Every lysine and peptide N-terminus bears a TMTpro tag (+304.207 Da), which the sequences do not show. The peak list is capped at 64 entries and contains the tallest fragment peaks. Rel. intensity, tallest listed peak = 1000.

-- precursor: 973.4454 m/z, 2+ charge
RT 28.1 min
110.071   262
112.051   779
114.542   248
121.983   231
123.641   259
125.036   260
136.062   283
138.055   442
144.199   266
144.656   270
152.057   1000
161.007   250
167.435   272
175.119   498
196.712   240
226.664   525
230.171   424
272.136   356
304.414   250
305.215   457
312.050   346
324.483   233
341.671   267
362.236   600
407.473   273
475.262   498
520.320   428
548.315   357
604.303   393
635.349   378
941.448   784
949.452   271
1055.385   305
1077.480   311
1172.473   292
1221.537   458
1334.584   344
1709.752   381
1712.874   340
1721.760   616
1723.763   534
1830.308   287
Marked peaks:
175.12 → y1
272.14 → y3-17
305.22 → tag ion
362.24 → b1
475.26 → y5
520.32 → a2
548.32 → b2
604.30 → y6
635.35 → b3
941.45 → p-64^2
1077.48 → y10
1334.58 → y13-64
Possible identities:
  GWSM[Oxidation]SEQSEESVGGR: confident
Molecular formula: C73[13C]7H125N21[15N]2O31S | Mass error: -2.3 ppm | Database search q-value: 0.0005 | Taxon: Homo sapiens | Precursor neutral mass: 1944.876 Da

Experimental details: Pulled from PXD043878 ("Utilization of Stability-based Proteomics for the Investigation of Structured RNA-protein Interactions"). Organism: Homo sapiens. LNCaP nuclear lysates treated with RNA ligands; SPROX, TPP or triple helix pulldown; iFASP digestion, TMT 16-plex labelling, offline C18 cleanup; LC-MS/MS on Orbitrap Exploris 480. Conditions of this sample: strain: LNCaP; material: nuclear lysate. Proteolytic enzyme: trypsin. The instrument in this experiment was Orbitrap Exploris 480; ions were fragmented by HCD.